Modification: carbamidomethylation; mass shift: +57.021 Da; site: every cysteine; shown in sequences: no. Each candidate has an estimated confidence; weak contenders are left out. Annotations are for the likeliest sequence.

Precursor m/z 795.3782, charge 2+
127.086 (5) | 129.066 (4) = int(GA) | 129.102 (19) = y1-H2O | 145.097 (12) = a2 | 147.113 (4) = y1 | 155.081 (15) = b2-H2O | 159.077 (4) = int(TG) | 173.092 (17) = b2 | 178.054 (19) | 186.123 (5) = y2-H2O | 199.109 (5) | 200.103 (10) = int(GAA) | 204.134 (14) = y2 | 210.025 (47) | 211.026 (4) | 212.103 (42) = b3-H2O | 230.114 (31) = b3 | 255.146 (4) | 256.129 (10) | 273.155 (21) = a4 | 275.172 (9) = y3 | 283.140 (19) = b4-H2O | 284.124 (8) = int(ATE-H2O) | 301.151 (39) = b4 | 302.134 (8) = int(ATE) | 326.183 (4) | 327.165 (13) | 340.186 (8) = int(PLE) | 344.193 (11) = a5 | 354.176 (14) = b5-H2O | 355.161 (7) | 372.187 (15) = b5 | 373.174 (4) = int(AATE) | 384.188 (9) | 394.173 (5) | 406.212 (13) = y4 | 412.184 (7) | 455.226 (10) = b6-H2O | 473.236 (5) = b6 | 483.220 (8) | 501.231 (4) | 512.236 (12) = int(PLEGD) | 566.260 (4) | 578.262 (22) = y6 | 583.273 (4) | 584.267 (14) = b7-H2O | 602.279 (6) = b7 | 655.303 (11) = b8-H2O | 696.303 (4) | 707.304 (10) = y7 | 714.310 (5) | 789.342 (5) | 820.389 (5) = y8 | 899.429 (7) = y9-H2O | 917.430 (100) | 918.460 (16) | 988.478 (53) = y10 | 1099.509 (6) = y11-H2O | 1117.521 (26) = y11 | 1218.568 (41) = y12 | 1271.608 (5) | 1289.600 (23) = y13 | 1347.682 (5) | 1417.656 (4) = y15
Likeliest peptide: ATGAATEAPLEGDMAGK (very strong, 99%)
Modifications: none
Share of listed intensity explained: 67%
Bond coverage: 13 of 16
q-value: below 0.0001
Species: Leishmania tarentolae

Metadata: Organisms in this study: Leishmania tarentolae and Trypanosoma cruzi cruzi. For digestion, trypsin was used. MS2 spectra: HCD, acquired on Q Exactive.